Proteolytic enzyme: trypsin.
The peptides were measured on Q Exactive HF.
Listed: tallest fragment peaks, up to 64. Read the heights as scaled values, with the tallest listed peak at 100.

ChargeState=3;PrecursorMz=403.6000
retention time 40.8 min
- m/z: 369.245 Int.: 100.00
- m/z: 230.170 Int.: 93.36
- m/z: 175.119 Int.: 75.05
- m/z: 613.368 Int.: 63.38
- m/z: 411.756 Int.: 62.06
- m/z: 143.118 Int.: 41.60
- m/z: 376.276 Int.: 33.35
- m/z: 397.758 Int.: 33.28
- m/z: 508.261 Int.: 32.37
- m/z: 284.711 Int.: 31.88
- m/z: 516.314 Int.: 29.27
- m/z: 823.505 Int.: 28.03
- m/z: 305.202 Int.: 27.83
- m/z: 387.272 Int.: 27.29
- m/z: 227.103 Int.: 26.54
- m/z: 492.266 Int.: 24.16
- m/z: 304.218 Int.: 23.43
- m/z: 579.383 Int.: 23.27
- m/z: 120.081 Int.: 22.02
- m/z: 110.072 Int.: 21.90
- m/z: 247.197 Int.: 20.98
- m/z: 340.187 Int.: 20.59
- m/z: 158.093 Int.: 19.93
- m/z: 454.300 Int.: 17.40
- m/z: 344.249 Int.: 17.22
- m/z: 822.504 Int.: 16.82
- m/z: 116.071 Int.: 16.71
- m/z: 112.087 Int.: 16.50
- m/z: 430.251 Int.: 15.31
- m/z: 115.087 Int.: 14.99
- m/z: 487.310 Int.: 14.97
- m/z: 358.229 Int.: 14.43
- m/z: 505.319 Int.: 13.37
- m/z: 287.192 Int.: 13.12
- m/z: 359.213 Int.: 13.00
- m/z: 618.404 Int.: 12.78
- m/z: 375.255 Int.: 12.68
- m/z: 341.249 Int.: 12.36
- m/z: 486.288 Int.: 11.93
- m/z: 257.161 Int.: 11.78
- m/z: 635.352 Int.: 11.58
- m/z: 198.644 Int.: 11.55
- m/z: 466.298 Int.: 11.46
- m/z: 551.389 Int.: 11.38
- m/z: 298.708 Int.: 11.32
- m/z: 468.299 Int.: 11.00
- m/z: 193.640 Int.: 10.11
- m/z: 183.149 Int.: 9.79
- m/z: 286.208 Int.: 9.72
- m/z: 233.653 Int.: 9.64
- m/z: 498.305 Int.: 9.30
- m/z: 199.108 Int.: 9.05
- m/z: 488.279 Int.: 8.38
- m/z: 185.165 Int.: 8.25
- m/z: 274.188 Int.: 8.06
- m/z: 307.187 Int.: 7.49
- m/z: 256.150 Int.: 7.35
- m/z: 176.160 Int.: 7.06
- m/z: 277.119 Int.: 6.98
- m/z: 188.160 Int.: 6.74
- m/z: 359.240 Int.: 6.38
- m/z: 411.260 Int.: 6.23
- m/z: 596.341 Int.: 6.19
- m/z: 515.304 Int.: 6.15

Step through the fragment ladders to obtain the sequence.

Charge 3+ and m/z 403.6000 put the neutral mass of the precursor at 1207.778 Da.

The y-ion series, read from the C-terminus, with a start of 19.018 (water plus a proton):
y1 175.119: +156.101 = R
y2 274.188: +99.069 = V
y3 387.272: +113.084 = L/I
y4 516.314: +129.042 = E
y5 613.368: +97.054 = P
y7 823.505: +210.137 = a gap consistent with L/I + P
Delta mass, final y ion to intact peptide (MH+): 385.28 = R with the terminal +229.16

The steps fix [+229.1629]-R[gap 210.137]PELVR, where a mass stands for residues that they leave open. I and L are not distinguished.

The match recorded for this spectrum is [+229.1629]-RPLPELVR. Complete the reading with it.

PL weighs 210.137, for the gap of 210.137.
Total: 1207.760 Da calculated, 1207.778 Da from the precursor.

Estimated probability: 0.90
Fragment assignments: whole tag (230.17), y1 (175.12), y5 (613.37), b5^2 (411.76), y4 (516.31), y7 (823.51), y3 (387.27), b3-17 (579.38), internal-LPE (340.19), y1-17 (158.09), b5 (822.50), R-17 immonium (112.09), y2-17 (257.16), b2-17 (466.30), b3^2 (298.71), b6^2 (468.30), b1^2 (193.64), b2-17^2 (233.65), y4-18 (498.31), y2 (274.19), y5^2 (307.19), y5-17 (596.34)